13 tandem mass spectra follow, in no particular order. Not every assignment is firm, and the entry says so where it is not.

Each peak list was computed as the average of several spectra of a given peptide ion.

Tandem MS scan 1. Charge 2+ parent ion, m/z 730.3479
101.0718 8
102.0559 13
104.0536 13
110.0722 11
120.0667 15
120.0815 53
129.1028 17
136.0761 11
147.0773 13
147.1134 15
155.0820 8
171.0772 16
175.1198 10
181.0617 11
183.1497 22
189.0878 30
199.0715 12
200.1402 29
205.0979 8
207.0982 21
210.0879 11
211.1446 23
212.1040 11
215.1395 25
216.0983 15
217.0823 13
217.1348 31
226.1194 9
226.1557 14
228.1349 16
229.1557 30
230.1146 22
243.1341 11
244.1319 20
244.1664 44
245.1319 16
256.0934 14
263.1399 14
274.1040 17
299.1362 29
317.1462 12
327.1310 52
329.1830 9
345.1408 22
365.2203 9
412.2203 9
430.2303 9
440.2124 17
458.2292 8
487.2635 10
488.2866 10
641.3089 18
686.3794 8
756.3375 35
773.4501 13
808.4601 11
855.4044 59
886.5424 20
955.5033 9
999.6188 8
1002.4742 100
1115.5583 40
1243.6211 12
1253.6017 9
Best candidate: ESGALFVDRFMST
Probability: 99%
Modifications: none; Calculated monoisotopic mass: 1458.6813 Da
Assigned peaks:
y8 1002.4742
y7 855.4044
imm(F) 120.0815
b4-H2O 327.1310
y9 1115.5583
y6 756.3375
a2 189.0878
b4 345.1408
y2 207.0982
y5 641.3089
b3 274.1040
b5-H2O 440.2124
y1 120.0667
internal SGA 216.0983
b3-H2O 256.0934
b2 217.0823
a1 102.0559
imm(M) 104.0536
a4 317.1462
y11 1243.6211
b2-H2O 199.0715
a5 430.2303
internal SGAL 329.1830
b11 1253.6017
b5 458.2292

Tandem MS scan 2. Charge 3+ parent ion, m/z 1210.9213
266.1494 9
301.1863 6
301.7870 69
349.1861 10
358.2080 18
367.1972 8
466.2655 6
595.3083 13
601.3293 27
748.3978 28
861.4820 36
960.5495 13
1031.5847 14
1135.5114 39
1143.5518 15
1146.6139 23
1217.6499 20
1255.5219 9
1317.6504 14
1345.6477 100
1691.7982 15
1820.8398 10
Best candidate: DVGGAAIDNHGQPLPPATVEGC[Carbamidomethyl]EQADAVLFGSVGGPK
Probability: 90%
Modifications: carbamidomethylation on C22; Calculated monoisotopic mass: 3629.7420 Da
Assigned peaks:
b14 1345.6477
b12 1135.5114
y9 861.4820
y8 748.3978
y7 601.3293
y12 1146.6139
y13 1217.6499
y4 358.2080
y17 1691.7982
y11 1031.5847
a14 1317.6504
internal PPATVE 595.3083
y10 960.5495
y18 1820.8398
internal PPA 266.1494
internal PPAT 367.1972
y3 301.1863
internal PPATV 466.2655

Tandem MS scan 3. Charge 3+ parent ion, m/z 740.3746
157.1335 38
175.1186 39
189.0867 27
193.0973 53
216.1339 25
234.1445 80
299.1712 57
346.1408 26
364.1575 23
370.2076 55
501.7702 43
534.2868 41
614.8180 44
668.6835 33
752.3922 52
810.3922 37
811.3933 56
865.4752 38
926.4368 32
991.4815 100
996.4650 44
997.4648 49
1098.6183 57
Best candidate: DTFEVKRDPEHIYQQVSK
Probability: 90%
Modifications: none; Calculated monoisotopic mass: 2218.1018 Da
Assigned peaks:
b8 991.4815
y2 234.1445
y6 752.3922
y10++ 614.8180
y8++ 501.7702
y7 865.4752
a2 189.0867
b3-H2O 346.1408
y2-H2O 216.1339
internal PEH 364.1575

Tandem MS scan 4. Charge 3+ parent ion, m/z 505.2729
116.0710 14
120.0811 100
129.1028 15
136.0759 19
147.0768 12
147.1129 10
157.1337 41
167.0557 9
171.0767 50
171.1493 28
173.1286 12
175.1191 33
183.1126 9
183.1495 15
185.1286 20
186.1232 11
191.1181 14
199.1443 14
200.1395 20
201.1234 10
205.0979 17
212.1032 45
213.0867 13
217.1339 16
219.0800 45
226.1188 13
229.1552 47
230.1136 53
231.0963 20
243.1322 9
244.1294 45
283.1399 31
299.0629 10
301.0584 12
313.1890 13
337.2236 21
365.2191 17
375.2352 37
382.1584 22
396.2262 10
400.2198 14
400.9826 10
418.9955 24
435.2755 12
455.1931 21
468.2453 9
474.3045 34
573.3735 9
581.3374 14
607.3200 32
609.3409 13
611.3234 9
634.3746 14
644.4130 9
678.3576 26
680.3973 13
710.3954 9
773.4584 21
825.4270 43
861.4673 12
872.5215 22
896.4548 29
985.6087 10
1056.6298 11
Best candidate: DMPNALVEVLREK
Probability: 90%
Modifications: none; Calculated monoisotopic mass: 1512.7970 Da
Assigned peaks:
a2 219.0800
y7 872.5215
y6 773.4584
y1-H2O 129.1028
y11++ 634.3746
y9 1056.6298
y1 147.1129
y8 985.6087
y5 644.4130
b11-NH3++ 611.3234

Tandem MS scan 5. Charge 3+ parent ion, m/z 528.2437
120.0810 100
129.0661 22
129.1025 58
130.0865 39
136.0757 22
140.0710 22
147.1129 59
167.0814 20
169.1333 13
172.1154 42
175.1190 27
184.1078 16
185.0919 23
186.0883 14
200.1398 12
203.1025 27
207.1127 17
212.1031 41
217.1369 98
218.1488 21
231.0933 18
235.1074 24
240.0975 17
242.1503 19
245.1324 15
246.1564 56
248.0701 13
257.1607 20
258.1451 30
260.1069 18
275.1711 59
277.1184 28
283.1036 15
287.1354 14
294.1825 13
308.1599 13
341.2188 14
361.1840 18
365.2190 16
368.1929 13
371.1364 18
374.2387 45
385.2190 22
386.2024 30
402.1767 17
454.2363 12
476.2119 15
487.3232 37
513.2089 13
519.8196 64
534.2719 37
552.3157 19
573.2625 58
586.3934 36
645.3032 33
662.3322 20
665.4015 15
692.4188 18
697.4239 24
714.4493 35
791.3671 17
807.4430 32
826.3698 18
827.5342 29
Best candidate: EPILC[Carbamidomethyl]APNDPDDAR
Probability: 90%
Modifications: carbamidomethylation on C5; Calculated monoisotopic mass: 1581.7093 Da
Assigned peaks:
y5 573.2625
y2 246.1564
y1 175.1190
y3 361.1840
y4 476.2119
y5++ 287.1354

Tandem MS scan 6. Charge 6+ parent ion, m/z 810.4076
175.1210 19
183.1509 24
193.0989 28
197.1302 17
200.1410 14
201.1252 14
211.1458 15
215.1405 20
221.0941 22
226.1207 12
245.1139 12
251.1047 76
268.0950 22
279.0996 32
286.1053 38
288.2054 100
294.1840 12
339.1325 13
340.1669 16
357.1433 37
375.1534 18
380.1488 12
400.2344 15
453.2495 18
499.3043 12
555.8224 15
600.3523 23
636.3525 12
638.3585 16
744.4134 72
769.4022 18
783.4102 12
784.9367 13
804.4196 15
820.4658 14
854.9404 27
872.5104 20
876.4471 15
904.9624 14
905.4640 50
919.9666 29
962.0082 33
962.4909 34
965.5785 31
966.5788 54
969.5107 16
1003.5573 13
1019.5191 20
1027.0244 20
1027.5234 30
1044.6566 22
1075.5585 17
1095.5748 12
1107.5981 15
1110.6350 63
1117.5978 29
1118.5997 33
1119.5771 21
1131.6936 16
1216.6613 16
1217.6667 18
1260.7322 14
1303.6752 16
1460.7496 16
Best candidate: DYTPLYDELRHELAIDFFIHDGGVASGWAMQAKPGDKLTVAGPR
Probability: 60%
Runners-up: anything else (40%)
Assigned peaks:
a2 251.1047
y11 1110.6350
y23-H2O++ 1118.5997
b2 279.0996
y6 600.3523
y1 175.1210
y11++ 555.8224
y4 400.2344
y16++ 820.4658
y15++ 784.9367
internal AGP 226.1207
y5 499.3043
b3 380.1488

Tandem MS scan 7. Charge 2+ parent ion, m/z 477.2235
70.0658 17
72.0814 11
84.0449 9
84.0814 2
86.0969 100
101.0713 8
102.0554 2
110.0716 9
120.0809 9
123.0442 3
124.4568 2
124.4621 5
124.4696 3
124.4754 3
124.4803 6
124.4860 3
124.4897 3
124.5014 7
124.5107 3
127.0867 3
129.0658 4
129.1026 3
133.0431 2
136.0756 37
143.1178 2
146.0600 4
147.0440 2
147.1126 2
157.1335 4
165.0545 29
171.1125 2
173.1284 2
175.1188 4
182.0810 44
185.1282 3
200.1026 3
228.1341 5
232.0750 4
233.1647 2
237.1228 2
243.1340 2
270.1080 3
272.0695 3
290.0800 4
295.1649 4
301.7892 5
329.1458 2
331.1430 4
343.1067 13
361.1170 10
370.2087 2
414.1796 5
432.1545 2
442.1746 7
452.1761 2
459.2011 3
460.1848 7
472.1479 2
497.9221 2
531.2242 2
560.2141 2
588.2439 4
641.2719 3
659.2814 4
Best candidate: EC[Carbamidomethyl]AVQALY
Probability: 99%
Modifications: carbamidomethylation on C2; Calculated monoisotopic mass: 952.4324 Da
Assigned peaks:
imm(L/I) 86.0969
y1 182.0810
imm(Y) 136.0756
b3-H2O 343.1067
imm(V) 72.0814
b3 361.1170
imm(E-H2O) 84.0449
imm(Q) 101.0713
b4 460.1848
b4-H2O 442.1746
internal VQ 228.1341
b2 290.0800
b5 588.2439
b6 659.2814
internal C[Carbamidomethyl]AV 331.1430
internal AL-CO 157.1335
y2 295.1649
internal C[Carbamidomethyl]A 232.0750
b2-H2O 272.0695
b6-H2O 641.2719
internal QA 200.1026
internal C[Carbamidomethyl]AVQ 459.2011
internal AL 185.1282
a1 102.0554
internal AVQA 370.2087
internal AV 171.1125
internal AV-CO 143.1178
imm(C(cam)) 133.0431

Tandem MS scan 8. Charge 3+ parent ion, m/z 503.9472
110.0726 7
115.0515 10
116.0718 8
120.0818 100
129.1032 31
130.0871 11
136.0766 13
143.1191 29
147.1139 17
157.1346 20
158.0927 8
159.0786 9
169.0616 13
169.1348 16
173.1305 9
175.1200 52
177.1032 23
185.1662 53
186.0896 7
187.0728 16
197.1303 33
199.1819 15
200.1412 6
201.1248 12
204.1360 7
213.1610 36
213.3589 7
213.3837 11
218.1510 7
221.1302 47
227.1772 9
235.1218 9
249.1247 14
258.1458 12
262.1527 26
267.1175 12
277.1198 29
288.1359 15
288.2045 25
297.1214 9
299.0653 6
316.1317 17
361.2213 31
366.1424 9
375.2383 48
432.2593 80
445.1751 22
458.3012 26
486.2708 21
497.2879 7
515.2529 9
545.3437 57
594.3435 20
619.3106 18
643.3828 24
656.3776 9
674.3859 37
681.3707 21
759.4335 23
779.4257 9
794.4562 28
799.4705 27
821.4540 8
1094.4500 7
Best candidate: EGQSLPVGVGQPTLK
Probability: 90%
Modifications: none; Calculated monoisotopic mass: 1508.8199 Da
Assigned peaks:
y1-H2O 129.1032
y8 799.4705
y4 458.3012
y6 643.3828
y1 147.1139
b2 187.0728
b2-H2O 169.0616
y1-NH3 130.0871
b3-H2O 297.1214
a2 159.0786
b5 515.2529

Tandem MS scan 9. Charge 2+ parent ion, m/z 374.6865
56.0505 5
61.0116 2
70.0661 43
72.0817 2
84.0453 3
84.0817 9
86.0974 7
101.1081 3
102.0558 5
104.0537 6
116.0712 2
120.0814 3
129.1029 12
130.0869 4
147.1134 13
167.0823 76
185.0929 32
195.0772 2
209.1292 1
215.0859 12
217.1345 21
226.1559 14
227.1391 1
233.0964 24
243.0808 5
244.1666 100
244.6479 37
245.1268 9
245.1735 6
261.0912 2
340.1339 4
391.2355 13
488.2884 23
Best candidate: EMAAAQK
Probability: 98%
Modifications: none; Calculated monoisotopic mass: 747.3585 Da
Assigned peaks:
y5++ 244.6479
a2 233.0964
y5 488.2884
y1 147.1134
y1-H2O 129.1029
imm(K-NH3) 84.0817
imm(M) 104.0537
a1 102.0558
b2-H2O 243.0808
y1-NH3 130.0869
imm(E-H2O) 84.0453
imm(K) 101.1081
b2 261.0912
y4++ 209.1292

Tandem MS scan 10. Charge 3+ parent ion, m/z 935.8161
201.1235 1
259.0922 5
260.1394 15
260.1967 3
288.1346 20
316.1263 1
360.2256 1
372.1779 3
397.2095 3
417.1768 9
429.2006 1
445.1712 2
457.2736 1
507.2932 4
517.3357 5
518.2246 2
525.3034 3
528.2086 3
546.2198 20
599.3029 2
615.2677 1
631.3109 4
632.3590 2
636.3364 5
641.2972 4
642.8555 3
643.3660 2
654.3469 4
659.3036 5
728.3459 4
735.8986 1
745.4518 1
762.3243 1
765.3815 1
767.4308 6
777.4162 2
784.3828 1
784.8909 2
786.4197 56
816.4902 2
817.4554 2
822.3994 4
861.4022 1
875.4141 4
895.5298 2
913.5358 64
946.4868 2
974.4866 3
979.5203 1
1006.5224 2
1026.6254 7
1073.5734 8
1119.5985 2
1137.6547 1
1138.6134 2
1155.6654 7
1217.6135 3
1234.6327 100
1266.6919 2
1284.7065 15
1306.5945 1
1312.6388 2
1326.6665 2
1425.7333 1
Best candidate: EQNALEGMLDTLKKDIALGEEFVNK
Probability: 90%
Modifications: none; Calculated monoisotopic mass: 2804.4266 Da
Assigned peaks:
y11 1234.6327
b14++ 786.4197
internal GMLD 417.1768
y5 636.3364
internal EE 259.0922
y4 507.2932
y7 822.3994
y9 1006.5224
y10 1119.5985
y6 765.3815
internal LGEE 429.2006
y3 360.2256

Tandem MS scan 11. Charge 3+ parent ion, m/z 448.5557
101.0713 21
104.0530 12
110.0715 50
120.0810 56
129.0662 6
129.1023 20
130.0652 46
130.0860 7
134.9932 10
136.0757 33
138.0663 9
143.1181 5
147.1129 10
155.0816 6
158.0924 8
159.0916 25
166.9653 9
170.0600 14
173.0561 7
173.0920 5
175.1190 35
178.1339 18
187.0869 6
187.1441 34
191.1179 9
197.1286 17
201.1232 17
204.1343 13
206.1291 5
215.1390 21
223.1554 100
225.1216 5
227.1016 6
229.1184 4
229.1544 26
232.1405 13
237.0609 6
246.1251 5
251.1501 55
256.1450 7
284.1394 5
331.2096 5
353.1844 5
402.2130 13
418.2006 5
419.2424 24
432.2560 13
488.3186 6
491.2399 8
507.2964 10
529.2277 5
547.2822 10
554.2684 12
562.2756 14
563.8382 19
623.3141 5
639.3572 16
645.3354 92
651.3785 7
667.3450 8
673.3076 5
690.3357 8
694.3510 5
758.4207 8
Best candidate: EIQPWQAGQMR
Probability: 90%
Modifications: none; Calculated monoisotopic mass: 1342.6452 Da
Assigned peaks:
y1 175.1190
imm(W) 159.0916
a2 215.1390
imm(Q) 101.0713
y5 562.2756
imm(M) 104.0530
y4 491.2399
y1-NH3 158.0924
y6 690.3357
y6-NH3 673.3076
b2-H2O 225.1216
y4++ 246.1251
b3-H2O 353.1844

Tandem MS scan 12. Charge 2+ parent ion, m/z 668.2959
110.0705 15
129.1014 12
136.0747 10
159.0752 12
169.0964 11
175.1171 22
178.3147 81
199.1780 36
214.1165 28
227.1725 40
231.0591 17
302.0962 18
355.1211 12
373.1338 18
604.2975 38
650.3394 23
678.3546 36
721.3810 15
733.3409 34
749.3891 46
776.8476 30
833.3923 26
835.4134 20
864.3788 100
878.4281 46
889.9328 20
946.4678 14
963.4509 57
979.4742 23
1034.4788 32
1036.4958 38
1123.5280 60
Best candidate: DN[Deamidated]AAVMEGSEVGR
Probability: 99%
Modifications: deamidation on N2; Calculated monoisotopic mass: 1334.5772 Da
Assigned peaks:
y8 864.3788
y9 963.4509
y6 604.2975
y7 733.3409
y10 1034.4788
y1 175.1171
b3 302.0962
b4 373.1338
b2 231.0591
b4-H2O 355.1211

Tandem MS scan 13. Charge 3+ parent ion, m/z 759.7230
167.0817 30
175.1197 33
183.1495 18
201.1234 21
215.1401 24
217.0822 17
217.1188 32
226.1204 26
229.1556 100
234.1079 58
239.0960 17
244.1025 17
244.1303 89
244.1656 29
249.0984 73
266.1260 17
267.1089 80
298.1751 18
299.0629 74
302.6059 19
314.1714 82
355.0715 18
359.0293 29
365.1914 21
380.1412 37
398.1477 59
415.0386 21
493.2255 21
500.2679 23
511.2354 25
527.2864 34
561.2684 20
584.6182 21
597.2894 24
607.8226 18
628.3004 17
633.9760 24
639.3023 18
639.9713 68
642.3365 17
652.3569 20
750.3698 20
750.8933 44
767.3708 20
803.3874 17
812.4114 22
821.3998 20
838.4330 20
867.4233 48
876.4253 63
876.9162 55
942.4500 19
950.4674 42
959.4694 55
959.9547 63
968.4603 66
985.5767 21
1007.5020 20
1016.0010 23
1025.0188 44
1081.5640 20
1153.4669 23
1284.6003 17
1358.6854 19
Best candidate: EHMLQQKVEKEGADQPSILP
Probability: 99%
Modifications: none; Calculated monoisotopic mass: 2276.1471 Da
Assigned peaks:
y2 229.1556
b2 267.1089
b2-H2O 249.0984
b17++ 968.4603
b15++ 876.4253
b17-NH3++ 959.9547
b3 398.1477
b17-H2O++ 959.4694
b15++ isotope 876.9162
b15-H2O++ 867.4233
b18++ 1025.0188
b3-H2O 380.1412
internal QP 226.1204
b4 511.2354
b18-H2O++ 1016.0010
b14++ 812.4114
internal SI 201.1234
b4-H2O 493.2255
b6 767.3708
b19++ 1081.5640
internal PSI 298.1751
b5 639.3023
y12++ 642.3365
b14-H2O++ 803.3874

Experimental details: Species: Escherichia coli. Fragmented using HCD.